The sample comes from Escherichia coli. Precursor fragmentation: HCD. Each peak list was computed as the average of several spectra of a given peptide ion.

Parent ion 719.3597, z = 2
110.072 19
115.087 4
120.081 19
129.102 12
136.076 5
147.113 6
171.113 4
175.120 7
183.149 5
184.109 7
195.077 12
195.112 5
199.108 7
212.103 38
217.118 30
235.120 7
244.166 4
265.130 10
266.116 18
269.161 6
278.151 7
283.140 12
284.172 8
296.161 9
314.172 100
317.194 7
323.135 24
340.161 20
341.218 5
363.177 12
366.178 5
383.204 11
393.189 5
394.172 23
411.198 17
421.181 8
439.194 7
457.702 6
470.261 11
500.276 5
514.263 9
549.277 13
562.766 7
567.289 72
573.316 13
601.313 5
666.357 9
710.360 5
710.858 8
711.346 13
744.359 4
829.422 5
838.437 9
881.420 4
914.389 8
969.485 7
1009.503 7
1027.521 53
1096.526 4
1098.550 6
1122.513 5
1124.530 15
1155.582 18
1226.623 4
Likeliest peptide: NPAGAPTYVPGEHK, 99%
Modified residues: none; Formula: C64H96N18O20; Bond coverage: 9 of 13
Marked peaks: y(5) at 567.29, y(9) at 1027.52, b(2) at 212.10, b(4)-NH3 at 323.14, b(5)-NH3 at 394.17, b(4) at 340.16, imm. H at 110.07, b(3)-NH3 at 266.12, y(11) at 1155.58, b(5) at 411.20, y(5)-H2O at 549.28, y(1)-H2O at 129.10, b(3) at 283.14, b(2)-NH3 at 195.08, a(5) at 383.20, b(3)-H2O at 265.13, y(6) at 666.36, y(9)++ at 514.26, internal-PGEH at 421.18, y(2) at 284.17, a(2) at 184.11, internal-PT at 199.11, y(9)-H2O at 1009.50, y(1) at 147.11, y(10) at 1098.55, y(7) at 829.42, b(5)-H2O at 393.19, imm. Y at 136.08, precursor-H2O++ at 710.36, y(12) at 1226.62, internal-PT-CO at 171.11